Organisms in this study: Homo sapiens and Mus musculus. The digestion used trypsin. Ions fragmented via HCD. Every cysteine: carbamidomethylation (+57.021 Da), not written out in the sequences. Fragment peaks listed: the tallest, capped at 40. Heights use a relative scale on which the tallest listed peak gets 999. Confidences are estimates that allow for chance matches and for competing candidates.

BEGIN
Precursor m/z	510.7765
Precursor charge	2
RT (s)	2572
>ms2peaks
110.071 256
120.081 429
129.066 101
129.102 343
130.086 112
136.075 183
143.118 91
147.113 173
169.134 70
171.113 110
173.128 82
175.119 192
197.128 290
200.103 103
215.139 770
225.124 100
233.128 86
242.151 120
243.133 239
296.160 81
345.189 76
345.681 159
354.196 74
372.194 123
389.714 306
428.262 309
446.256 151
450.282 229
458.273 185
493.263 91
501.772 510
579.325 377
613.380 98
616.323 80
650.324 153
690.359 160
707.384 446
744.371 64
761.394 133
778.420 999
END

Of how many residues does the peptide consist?
Number of residues: 8.

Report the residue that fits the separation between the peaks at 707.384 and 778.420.
The separation is 71.036, consistent with alanine (A) at residue mass 71.037.

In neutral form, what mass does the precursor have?
1019.538 Da, i.e. (m/z − 1.00728) × 2.

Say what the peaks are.
778.420 is y6, 215.139 is a2, 501.772 is p-H2O^2, 707.384 is y5, 120.081 is imm F, 579.325 is y4, 129.102 is y1-H2O, 389.714 is y6^2, 243.133 is b2, 450.282 is y3, 147.113 is y1, 690.359 is y5-NH3, 345.681 is y5-NH3^2, 446.256 is y7^2, 761.394 is y6-NH3, 130.086 is y1-NH3, 200.103 is internal AQ, 225.124 is b2-H2O, 296.160 is b3-H2O, 345.189 is y5-H2O^2, 354.196 is y5^2

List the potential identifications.
ELAQEFRK (99%)

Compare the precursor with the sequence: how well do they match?
The error is -1.5 ppm relative to the theoretical m/z of 510.7773.